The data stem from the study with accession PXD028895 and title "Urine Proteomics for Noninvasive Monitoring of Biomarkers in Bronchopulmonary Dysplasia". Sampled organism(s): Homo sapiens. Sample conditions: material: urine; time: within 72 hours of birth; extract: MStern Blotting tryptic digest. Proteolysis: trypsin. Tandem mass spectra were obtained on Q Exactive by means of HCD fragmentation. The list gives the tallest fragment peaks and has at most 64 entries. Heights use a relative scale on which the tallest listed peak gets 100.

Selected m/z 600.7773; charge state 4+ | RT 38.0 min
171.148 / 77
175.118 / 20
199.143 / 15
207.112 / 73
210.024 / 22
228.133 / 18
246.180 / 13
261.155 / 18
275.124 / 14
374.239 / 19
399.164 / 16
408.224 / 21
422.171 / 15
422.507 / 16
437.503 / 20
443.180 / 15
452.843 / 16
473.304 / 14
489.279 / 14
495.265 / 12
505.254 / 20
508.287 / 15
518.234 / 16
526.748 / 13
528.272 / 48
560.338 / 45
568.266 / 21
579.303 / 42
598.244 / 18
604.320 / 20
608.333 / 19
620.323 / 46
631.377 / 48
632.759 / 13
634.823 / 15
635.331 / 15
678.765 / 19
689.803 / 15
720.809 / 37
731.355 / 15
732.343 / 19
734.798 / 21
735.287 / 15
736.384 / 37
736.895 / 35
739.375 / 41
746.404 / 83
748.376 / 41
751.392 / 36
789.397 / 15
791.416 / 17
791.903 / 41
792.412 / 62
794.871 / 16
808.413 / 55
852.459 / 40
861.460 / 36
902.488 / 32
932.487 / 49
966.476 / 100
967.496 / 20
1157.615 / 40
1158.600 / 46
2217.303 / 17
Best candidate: KAC[Carbamidomethyl]AHWSGHC[Carbamidomethyl]C[Carbamidomethyl]LWDASVQVK
Est. probability: 99%
PTMs: carbamidomethylation on C3, carbamidomethylation on C10 and carbamidomethylation on C11; Calculated monoisotopic mass: 2399.0722 Da; Error: +3.3 ppm; Backbone bonds with an ion: 10 of 19; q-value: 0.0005; From protein: Uromodulin (UMOD, P07911); Protein's organism: Homo sapiens; Observed mass: 2399.080 Da; Residues the ladder does not order: K1-H5, W6-H9, C11-L12, V19-K20
Identified fragments: {"y2": 246.180, "y3": 374.239, "b10+++": 399.164, "y4": 473.304, "b9++": 518.234, "y5": 560.338, "b5": 568.266, "b10++": 598.244, "y6": 631.377, "b12++": 734.798, "y7": 746.404, "y8": 932.487}